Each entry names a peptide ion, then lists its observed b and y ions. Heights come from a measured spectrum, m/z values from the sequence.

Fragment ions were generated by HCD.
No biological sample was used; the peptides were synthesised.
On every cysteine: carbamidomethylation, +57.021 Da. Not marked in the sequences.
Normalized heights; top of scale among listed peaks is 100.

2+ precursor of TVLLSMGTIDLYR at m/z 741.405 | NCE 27
175.119	5	y1+
201.123	58	b2+
314.207	70	b3+
338.182	4	y2+
427.292	11	b4+
451.266	7	y3+
484.747	1	y8++
514.324	3	b5+
528.263	2	y9++
566.293	11	y4+
584.805	2	y10++
641.347	6	y11++
645.364	2	b6+
679.377	9	y5+
702.385	1	b7+
780.425	13	y6+
803.433	1	b8+
837.446	67	y7+
968.487	38	y8+
1055.519	100	y9+
1144.628	1	b11+
1168.603	40	y10+
1281.687	24	y11+

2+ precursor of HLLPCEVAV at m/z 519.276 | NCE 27
118.086	17	y1+
189.123	43	y2+
231.147	1	b4++
251.150	6	b2+
288.192	3	y3+
311.163	5	b5++
364.234	17	b3+
375.684	33	b6++
425.218	22	b7++
460.737	13	b8++
621.318	13	b5+
674.318	3	y6+
750.360	100	b6+
849.429	62	b7+
920.466	23	b8+

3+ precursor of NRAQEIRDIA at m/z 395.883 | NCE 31
271.151	18	b2+
342.188	13	b3+
434.741	10	b7++
470.247	12	b4+
474.267	21	y4+
492.254	100	b8++
587.351	20	y5+
599.290	15	b5+
716.394	9	y6+

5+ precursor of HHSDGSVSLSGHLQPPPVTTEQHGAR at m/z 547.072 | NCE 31
147.417	2	y4+++
175.119	10	y1+
220.622	3	y4++
239.096	4	b4++
246.156	2	y2+
267.606	6	b5++
275.125	21	b2+
284.651	2	y5++
303.178	14	y3+
311.122	17	b6++
349.172	2	y6++
360.657	5	b7++
365.856	2	y10+++
398.207	8	y11+++
399.696	9	y7++
404.173	14	b8++
430.558	18	y12+++
440.236	15	y4+
450.220	26	y8++
477.184	3	b4+
481.564	4	b14+++
499.754	6	y9++
504.231	2	b10++
534.206	9	b5+
546.266	6	b16+++
548.281	100	y10++
556.625	5	y15+++
568.295	18	y5+
575.632	4	y16+++
596.807	51	y11++
601.271	5	b12++
604.643	31	y17+++
621.238	56	b6+
642.338	20	y18+++
645.322	73	b19+++
645.333	73	y12++
657.813	5	b13++
671.348	54	y19+++
697.338	19	y6+
704.371	3	y20+++
720.306	14	b7+
721.842	24	b14++
770.369	6	b15++
798.385	20	y7+
807.338	6	b8+
865.428	8	y25+++
899.433	34	y8+
998.501	9	y9+
1095.554	19	y10+
1192.607	4	y11+
1289.660	4	y12+